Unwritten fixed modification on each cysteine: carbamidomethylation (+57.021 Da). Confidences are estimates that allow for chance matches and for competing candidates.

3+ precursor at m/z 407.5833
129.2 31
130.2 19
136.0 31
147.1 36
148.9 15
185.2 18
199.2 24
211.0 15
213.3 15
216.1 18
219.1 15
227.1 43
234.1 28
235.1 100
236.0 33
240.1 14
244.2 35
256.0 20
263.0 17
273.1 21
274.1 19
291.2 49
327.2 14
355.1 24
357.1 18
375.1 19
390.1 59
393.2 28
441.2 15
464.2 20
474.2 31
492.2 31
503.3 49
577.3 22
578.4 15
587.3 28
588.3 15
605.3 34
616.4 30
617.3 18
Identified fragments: y1 147.1 | y2 234.1 | y3 291.2 | y4 390.1 | y5 503.3 | y6 616.4 | b2 235.1 | b4 393.2 | b5 492.2 | b6 605.3 | y2-H2O 216.1 | y3-H2O 273.1 | b5-H2O 474.2 | b6-H2O 587.3 | a5 464.2
Sequences that fit:
- HPSAVLLLVGSK - 99%
Monoisotopic mass: 1219.7289 Da; Cleavages seen: 9 of 11; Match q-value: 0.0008; Order not fixed by the main ion series: H1-P2, S3-A4

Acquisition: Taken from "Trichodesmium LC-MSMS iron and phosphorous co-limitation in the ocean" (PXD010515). Source organism: Trichodesmium erythraeum IMS101. Experimental condition: strain: IMS101. The digestion used trypsin. These spectra were measured on Orbitrap Fusion. The fragment scans are low resolution (about ±0.5 m/z).